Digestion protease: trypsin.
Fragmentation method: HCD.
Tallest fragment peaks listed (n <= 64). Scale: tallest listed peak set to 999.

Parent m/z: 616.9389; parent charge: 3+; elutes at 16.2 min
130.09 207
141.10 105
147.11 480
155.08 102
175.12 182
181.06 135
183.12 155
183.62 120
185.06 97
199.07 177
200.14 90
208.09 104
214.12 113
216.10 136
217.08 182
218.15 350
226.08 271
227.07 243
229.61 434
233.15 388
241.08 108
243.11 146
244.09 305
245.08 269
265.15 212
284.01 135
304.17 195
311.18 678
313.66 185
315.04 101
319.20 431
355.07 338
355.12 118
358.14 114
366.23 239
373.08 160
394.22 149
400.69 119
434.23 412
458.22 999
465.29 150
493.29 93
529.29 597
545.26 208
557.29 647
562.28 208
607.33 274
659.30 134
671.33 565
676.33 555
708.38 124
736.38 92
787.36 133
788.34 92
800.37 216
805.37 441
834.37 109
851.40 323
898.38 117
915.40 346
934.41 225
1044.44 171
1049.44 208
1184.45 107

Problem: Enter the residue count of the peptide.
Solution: The peptide is 15 residues long.

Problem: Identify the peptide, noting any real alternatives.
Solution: (+42.01)-RQMVNEDEENQDTAK (near certain, 99%)

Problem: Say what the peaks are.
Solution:
m/z 130.09: y1-NH3
m/z 147.11: y1
m/z 199.07: DT-H2O internal
m/z 200.14: y2-H2O
m/z 214.12: VN internal
m/z 216.10: NE-CO internal
m/z 217.08: DT internal
m/z 218.15: y2
m/z 226.08: NE-H2O internal
m/z 227.07: ED-H2O internal
m/z 229.61: b3²⁺
m/z 243.11: NQ internal
m/z 244.09: NE internal
m/z 245.08: ED internal
m/z 319.20: y3
m/z 358.14: NQD internal
m/z 400.69: b6²⁺
m/z 434.23: y4
m/z 458.22: b3
m/z 529.29: a4
m/z 545.26: y5-NH3
m/z 557.29: b4
m/z 562.28: y5
m/z 659.30: y6-NH3
m/z 671.33: b5
m/z 676.33: y6
m/z 787.36: y7-H2O
m/z 788.34: y7-NH3
m/z 800.37: b6
m/z 805.37: y7
m/z 898.38: b7-NH3
m/z 915.40: b7
m/z 934.41: y8
m/z 1044.44: b8
m/z 1049.44: y9

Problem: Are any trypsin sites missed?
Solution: missed=1; after R1.